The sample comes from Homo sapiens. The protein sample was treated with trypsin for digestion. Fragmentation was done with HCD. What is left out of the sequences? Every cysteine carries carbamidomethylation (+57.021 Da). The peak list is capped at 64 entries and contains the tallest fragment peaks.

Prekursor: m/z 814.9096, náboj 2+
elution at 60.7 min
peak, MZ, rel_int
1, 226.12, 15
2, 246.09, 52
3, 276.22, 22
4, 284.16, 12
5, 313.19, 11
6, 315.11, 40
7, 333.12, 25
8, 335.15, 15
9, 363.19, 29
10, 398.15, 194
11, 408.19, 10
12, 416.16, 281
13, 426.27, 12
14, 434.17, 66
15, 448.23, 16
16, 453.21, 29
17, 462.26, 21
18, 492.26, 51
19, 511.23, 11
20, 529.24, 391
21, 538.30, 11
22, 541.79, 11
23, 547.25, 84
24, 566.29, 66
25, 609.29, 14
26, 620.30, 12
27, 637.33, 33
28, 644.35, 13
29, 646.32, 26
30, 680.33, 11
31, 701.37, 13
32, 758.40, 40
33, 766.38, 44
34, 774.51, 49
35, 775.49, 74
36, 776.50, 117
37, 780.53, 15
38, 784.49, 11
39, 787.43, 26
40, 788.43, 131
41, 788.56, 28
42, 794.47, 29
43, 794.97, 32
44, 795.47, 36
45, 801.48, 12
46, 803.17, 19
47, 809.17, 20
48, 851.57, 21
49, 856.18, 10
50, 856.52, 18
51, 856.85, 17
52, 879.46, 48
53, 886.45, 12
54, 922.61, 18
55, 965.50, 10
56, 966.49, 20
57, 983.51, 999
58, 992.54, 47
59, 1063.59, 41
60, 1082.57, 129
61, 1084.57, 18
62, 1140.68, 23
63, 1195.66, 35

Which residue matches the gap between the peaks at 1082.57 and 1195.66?
Difference 113.09, in line with leucine or isoleucine (L/I) (residue mass 113.08).

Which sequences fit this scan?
{"(+43.01)-AMSTLVPQGGPVLCR": "90%"}

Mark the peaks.
y2 = 335.15, y3 = 448.23, y5 = 644.35, y7 = 758.40, y8 = 886.45, y9 = 983.51, y9++ = 492.26, y10 = 1082.57, y10++ = 541.79, y11 = 1195.66, b2 = 246.09, b3 = 333.12, b4 = 434.17, b5 = 547.25, b6 = 646.32, y9-NH3 = 966.49, b3-H2O = 315.11, b4-H2O = 416.16, b5-H2O = 529.24, PQ internal = 226.12

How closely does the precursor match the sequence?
-7.8 ppm, based on a calculated m/z of 814.9160.